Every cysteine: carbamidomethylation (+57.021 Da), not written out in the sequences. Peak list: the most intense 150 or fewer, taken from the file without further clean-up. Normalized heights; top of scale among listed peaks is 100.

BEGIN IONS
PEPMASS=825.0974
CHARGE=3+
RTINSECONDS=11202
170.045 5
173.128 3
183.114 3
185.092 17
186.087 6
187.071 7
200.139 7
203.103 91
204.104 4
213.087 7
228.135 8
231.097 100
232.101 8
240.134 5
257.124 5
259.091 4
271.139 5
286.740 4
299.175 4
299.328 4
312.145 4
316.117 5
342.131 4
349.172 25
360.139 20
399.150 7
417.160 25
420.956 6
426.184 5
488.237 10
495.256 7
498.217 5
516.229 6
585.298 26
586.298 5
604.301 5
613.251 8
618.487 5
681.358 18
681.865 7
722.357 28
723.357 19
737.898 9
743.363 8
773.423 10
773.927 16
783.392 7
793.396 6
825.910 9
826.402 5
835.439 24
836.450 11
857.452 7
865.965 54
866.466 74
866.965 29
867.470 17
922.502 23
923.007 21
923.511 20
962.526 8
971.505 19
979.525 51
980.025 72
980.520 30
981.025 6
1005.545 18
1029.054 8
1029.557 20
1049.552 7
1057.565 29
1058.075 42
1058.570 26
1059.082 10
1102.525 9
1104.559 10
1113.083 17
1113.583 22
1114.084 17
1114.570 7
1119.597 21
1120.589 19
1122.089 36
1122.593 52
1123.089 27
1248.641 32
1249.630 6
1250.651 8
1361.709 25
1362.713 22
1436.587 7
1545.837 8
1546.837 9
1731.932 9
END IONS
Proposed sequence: TEEGVNLGQALLENGIIHHVSDK
Confidence: 0.99
Molecular formula: C106H173N31O37 | Theoretical neutral mass: 2472.2609 Da | Error: +3.8 ppm | Matched intensity: 85% | Backbone bonds with an ion: 16 of 22 | Measured neutral mass: 2472.270 Da | Order taken from the database: T1-E2, G8-Q9, G15-I16, H19-V20, S21-K23
Interpreted peaks: 349.172 y3; 585.298 y5; 722.357 y6; 835.439 y7; 1005.545 y9; 1119.597 y10; 1248.641 y11; 1361.709 y12; 681.358 y12^2; 737.898 y13^2; 1545.837 y14; 773.423 y14^2; 865.965 y16^2; 922.502 y17^2; 979.525 y18^2; 1029.054 y19^2; 1057.565 y20^2; 1122.089 y21^2; 231.097 b2; 360.139 b3; 417.160 b4; 516.229 b5; 743.363 b7; 857.452 y16-NH3^2; 1113.083 y21-H2O^2; 213.087 b2-H2O; 342.131 b3-H2O; 399.150 b4-H2O; 498.217 b5-H2O; 613.251 b6-NH3; 203.103 a2; 488.237 a5; 186.087 internal GQ; 187.071 internal EG; 200.139 internal NL-CO; 228.135 internal NL; 257.124 internal GQA; 259.091 internal EE; 271.139 internal GVN; 204.104 a2 isotope; 232.101 b2 isotope; 586.298 y5 isotope; 681.865 y12^2 isotope; 723.357 y6 isotope; 773.927 y14^2 isotope; 836.450 y7 isotope; 866.466 y16^2 isotope; 866.965 y16^2 2nd isotope; 867.470 y16^2 3rd isotope; 923.007 y17^2 isotope; 923.511 y17^2 2nd isotope; 980.025 y18^2 isotope; 980.520 y18^2 2nd isotope; 981.025 y18^2 3rd isotope; 1058.075 y20^2 isotope; 1058.570 y20^2 2nd isotope; 1113.583 y21-H2O^2 isotope; 1114.084 y21-H2O^2 2nd isotope; 1122.593 y21^2 isotope; 1123.089 y21^2 2nd isotope; 1362.713 y12 isotope; 1546.837 y14 isotope

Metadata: Organism(s): Homo sapiens. Experimental condition: material: peripheral blood mononuclear cell nuclear extract; treatment: none (nuclear proteome); extract: nuclear extract, FASP digest; method: label-free, SAX fractionation; fraction: SAX pH 5. Protein digestion was performed with trypsin. How were the ions fragmented? By HCD.